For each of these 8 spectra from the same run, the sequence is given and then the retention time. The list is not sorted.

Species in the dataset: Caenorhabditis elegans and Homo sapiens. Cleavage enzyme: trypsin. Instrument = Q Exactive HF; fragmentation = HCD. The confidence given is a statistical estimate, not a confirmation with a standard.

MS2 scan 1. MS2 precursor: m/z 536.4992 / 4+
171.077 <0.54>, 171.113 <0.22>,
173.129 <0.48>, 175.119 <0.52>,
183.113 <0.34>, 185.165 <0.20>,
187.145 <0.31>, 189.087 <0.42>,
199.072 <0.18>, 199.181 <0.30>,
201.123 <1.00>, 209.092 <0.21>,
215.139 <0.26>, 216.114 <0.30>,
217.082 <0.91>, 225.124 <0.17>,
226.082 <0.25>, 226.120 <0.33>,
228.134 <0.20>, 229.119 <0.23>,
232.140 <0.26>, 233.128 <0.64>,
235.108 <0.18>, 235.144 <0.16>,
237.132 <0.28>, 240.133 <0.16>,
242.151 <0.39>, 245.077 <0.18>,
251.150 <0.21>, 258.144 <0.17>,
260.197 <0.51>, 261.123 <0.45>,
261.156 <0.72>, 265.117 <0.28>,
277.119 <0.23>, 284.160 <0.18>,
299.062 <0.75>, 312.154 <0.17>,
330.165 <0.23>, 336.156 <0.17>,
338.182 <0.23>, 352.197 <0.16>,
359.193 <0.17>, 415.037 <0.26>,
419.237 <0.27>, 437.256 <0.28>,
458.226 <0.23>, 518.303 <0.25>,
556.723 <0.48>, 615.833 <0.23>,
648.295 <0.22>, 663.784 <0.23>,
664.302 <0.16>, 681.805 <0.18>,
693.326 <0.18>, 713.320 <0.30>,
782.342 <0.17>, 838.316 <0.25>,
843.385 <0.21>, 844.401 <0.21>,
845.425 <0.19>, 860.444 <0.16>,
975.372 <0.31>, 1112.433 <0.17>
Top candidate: TDIQPYVTIHHNC(+57.02)GMDNK
Assignment confidence: firm, 99%
Peak labels:
b2: 217.082
y2: 261.156
y9++: 556.723
a2: 189.087
y8: 975.372
y12++: 713.320
y7: 838.316
b3: 330.165
b4: 458.226
y11++: 663.784
y14++: 843.385
b2-H2O: 199.072
b3-H2O: 312.154
y9: 1112.433
internal TIH: 352.197
Recorded at 65.2 min

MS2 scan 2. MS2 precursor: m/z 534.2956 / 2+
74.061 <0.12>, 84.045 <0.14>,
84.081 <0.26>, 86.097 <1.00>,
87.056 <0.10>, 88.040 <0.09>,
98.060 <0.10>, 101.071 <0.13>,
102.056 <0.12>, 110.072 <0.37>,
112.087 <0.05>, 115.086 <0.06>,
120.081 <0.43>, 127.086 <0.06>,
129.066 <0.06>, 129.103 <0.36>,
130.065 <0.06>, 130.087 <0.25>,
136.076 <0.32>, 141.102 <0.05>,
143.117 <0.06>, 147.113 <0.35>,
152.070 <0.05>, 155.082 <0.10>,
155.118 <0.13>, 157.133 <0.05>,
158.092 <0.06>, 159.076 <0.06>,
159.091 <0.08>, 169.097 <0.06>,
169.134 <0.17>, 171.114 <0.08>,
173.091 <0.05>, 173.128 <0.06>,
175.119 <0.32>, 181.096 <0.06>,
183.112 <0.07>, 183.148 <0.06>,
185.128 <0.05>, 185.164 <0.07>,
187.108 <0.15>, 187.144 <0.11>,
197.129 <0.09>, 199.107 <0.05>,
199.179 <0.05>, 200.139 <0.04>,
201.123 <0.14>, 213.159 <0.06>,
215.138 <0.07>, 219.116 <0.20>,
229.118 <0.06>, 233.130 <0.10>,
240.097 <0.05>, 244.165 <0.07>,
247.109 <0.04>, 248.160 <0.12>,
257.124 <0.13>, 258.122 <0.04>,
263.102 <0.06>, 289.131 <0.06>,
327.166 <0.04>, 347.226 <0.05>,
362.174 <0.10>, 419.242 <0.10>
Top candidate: M(+15.99)VDFVIVTK
Assignment confidence: good, 95%
Peak labels:
imm(L/I): 86.097
imm(F): 120.081
y1-H2O: 129.103
y1: 147.113
imm(K-NH3): 84.081
y1-NH3: 130.087
a2: 219.116
y2: 248.160
imm(T): 74.061
internal VDF: 362.174
imm(D): 88.040
b2-CH4SO: 183.112
y3: 347.226
b2: 247.109
Recorded at 101.6 min

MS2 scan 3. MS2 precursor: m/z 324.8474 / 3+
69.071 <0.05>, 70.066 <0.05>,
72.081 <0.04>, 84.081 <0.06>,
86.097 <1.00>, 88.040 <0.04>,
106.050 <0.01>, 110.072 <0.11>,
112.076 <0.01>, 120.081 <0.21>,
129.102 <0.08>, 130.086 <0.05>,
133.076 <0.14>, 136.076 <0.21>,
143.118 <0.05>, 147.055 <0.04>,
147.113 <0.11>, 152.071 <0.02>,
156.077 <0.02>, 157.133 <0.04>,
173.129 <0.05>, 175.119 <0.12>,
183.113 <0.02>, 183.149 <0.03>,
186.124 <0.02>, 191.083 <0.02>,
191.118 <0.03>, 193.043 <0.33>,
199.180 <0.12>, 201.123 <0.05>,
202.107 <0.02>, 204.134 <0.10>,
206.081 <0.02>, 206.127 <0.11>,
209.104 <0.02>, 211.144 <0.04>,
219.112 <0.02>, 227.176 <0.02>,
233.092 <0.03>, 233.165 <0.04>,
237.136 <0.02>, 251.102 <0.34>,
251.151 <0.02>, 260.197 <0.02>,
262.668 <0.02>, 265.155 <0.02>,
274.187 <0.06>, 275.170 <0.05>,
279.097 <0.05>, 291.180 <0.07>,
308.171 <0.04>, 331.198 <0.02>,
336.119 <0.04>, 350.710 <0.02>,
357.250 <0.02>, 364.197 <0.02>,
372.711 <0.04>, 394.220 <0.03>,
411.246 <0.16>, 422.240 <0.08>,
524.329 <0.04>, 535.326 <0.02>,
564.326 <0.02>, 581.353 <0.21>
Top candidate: IDYGIHVR
Assignment confidence: firm, 99%
Peak labels:
imm(L/I): 86.097
internal DY-CO: 251.102
imm(Y): 136.076
y5: 581.353
y3: 411.246
y1: 175.119
y3++: 206.127
imm(H): 110.072
y5++: 291.180
y2: 274.187
internal DY: 279.097
a2: 201.123
imm(V): 72.081
internal GIH: 308.171
imm(D): 88.040
y6++: 372.711
internal DYG: 336.119
y4: 524.329
y3-NH3: 394.220
internal HV: 237.136
y4++: 262.668
y5-NH3: 564.326
y6-NH3++: 364.197
internal IH: 251.151
Recorded at 58.4 min

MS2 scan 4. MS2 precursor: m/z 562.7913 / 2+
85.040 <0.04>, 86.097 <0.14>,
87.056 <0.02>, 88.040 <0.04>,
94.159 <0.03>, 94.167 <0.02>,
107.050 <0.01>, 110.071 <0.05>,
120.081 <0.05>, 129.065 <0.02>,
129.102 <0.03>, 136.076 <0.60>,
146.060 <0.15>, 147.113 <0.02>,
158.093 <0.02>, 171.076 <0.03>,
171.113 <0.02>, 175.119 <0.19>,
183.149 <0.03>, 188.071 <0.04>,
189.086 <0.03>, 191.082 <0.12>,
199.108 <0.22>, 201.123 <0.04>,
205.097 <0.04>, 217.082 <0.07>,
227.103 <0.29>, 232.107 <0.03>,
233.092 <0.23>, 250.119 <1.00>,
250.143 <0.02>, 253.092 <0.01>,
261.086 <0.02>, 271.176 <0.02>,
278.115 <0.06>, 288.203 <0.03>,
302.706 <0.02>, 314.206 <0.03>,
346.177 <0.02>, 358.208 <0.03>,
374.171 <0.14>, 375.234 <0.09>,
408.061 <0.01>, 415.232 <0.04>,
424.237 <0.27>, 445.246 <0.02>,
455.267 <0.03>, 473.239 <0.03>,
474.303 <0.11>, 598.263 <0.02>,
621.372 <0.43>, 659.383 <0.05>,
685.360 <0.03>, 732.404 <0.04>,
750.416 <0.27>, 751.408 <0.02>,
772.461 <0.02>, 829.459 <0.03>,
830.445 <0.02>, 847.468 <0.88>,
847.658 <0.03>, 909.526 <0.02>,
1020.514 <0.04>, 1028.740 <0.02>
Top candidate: NYPEFVSLR
Assignment confidence: firm, 99%
Peak labels:
a2: 250.119
y7: 847.468
imm(Y): 136.076
y5: 621.372
internal PE: 227.103
y6: 750.416
y7++: 424.237
internal PE-CO: 199.108
y1: 175.119
imm(L/I): 86.097
internal PEF: 374.171
y4: 474.303
y3: 375.234
b2: 278.115
imm(F): 120.081
internal SL: 201.123
y6-H2O: 732.404
y7-H2O++: 415.232
y7-H2O: 829.459
y3-NH3: 358.208
internal PEFV: 473.239
y2: 288.203
b2-NH3: 261.086
y7-NH3: 830.445
y1-NH3: 158.093
a1: 87.056
y2-NH3: 271.176
Recorded at 103.3 min

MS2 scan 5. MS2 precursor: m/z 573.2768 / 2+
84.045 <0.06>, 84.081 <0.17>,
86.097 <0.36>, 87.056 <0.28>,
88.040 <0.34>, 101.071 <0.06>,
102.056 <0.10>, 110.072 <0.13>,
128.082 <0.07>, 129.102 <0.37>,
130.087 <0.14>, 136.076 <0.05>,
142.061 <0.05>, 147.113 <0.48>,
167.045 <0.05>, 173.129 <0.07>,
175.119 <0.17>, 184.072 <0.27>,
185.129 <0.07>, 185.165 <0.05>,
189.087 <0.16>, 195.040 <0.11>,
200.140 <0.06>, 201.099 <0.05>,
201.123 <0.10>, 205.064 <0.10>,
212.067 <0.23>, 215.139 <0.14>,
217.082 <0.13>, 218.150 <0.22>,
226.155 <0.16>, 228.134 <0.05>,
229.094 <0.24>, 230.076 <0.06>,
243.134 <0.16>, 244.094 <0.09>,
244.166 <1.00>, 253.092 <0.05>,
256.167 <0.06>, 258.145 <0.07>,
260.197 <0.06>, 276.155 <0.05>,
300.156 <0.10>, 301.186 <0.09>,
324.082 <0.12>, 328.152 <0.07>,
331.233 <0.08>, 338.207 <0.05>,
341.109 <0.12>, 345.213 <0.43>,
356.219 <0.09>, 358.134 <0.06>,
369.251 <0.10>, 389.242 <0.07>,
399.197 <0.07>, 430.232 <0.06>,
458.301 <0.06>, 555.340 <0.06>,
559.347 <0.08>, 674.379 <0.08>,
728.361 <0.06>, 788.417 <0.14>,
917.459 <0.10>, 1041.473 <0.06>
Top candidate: NNENDTITPK
Assignment confidence: firm, 99%
Peak labels:
y2: 244.166
y1: 147.113
y3: 345.213
y1-H2O: 129.102
imm(L/I): 86.097
imm(D): 88.040
a1: 87.056
b2: 229.094
b2-NH3: 212.067
imm(K-NH3): 84.081
y2-H2O: 226.155
internal DT-CO: 189.087
y1-NH3: 130.087
y7: 788.417
internal TI: 215.139
internal DT: 217.082
b3-NH3: 341.109
y8: 917.459
imm(E): 102.056
internal NE: 244.094
y5: 559.347
y6: 674.379
internal ND: 230.076
b3: 358.134
imm(E-H2O): 84.045
y4: 458.301
a2: 201.099
Recorded at 22.4 min

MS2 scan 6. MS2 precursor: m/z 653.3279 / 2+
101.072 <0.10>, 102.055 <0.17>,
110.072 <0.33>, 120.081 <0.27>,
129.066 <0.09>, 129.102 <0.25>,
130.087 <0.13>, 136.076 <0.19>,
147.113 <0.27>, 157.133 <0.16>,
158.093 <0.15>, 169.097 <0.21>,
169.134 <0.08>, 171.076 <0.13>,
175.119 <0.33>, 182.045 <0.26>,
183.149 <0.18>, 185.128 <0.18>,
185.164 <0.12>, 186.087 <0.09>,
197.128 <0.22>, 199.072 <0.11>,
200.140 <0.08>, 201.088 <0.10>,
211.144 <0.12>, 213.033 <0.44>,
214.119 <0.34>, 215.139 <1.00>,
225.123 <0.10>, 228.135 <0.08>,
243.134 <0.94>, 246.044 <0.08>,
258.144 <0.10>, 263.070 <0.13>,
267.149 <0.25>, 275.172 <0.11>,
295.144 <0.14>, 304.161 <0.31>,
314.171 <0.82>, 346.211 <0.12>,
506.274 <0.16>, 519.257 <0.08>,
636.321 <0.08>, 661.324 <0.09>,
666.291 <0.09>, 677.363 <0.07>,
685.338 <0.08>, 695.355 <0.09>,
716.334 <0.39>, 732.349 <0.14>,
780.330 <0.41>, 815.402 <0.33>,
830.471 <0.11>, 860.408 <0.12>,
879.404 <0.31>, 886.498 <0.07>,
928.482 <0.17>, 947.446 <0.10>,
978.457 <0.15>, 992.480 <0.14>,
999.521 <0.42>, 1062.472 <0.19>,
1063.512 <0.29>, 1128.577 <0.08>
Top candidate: IEALVNM(+15.99)NTER
Assignment confidence: firm, 99%
Peak labels:
a2: 215.139
b2: 243.134
b3: 314.171
y9-CH4SO: 999.521
y6: 780.330
y6-CH4SO: 716.334
y1: 175.119
y7-CH4SO: 815.402
y2: 304.161
y7: 879.404
y9: 1063.512
imm(E): 102.055
y8-CH4SO: 928.482
y1-NH3: 158.093
y8: 992.480
b2-H2O: 225.123
y5: 666.291
y4: 519.257
Recorded at 53.1 min

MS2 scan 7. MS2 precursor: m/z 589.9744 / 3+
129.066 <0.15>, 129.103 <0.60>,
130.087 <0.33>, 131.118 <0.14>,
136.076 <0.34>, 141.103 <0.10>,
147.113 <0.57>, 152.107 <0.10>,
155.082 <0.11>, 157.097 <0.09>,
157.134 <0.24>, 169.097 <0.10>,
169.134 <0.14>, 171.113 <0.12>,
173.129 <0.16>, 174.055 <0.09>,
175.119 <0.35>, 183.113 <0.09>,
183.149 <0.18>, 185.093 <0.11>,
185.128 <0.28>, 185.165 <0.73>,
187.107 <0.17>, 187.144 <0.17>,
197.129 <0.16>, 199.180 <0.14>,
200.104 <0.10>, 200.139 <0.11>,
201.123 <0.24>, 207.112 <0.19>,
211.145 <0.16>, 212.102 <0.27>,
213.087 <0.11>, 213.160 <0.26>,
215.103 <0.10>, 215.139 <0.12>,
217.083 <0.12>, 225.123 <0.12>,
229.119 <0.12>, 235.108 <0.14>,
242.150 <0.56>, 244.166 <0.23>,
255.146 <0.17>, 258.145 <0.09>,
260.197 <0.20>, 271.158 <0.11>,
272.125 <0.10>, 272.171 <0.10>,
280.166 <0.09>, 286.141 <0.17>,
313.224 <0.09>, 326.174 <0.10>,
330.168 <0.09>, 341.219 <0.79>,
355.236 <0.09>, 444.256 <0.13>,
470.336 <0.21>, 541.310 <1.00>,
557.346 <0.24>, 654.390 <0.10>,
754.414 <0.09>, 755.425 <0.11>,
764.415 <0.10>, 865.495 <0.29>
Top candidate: LAGVDVSNM(+15.99)PNIPTAPR
Assignment confidence: firm, 99%
Peak labels:
y5: 541.310
b4: 341.219
b3: 242.150
y1: 175.119
y8: 865.495
b2: 185.128
a2: 157.134
y2-NH3: 255.146
y4: 444.256
y5++: 271.158
y6: 654.390
internal GVD: 272.125
y2: 272.171
a4: 313.224
Recorded at 123.5 min

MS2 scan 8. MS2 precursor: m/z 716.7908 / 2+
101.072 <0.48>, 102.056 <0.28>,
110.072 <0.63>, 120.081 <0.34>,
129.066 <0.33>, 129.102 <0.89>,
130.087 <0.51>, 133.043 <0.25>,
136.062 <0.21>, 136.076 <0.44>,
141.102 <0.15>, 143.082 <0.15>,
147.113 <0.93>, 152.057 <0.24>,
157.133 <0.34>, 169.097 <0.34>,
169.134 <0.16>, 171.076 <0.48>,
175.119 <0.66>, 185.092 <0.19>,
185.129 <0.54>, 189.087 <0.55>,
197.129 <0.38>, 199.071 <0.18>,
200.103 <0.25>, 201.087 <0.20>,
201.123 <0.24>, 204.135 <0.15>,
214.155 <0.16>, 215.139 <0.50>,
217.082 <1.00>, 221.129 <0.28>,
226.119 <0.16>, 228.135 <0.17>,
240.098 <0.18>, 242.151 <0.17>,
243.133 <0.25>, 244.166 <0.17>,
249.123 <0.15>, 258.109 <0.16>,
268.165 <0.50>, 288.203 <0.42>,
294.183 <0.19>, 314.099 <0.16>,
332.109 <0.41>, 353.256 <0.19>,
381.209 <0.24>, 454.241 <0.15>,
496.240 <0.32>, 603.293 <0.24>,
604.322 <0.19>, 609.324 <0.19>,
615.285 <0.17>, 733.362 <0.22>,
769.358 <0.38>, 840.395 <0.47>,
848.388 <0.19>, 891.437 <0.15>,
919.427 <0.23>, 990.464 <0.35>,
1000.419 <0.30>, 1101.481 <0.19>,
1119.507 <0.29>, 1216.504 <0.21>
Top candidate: TDDTC(+57.02)AC(+57.02)LDSFK
Assignment confidence: firm, 99%
Peak labels:
b2: 217.082
y1: 147.113
y1-H2O: 129.102
a2: 189.087
y1-NH3: 130.087
y7: 840.395
b3: 332.109
y6: 769.358
imm(F): 120.081
y4: 496.240
y8: 1000.419
imm(C(cam)): 133.043
y3: 381.209
y10: 1216.504
y9: 1101.481
y5: 609.324
y2: 294.183
b2-H2O: 199.071
b3-H2O: 314.099
Recorded at 72.8 min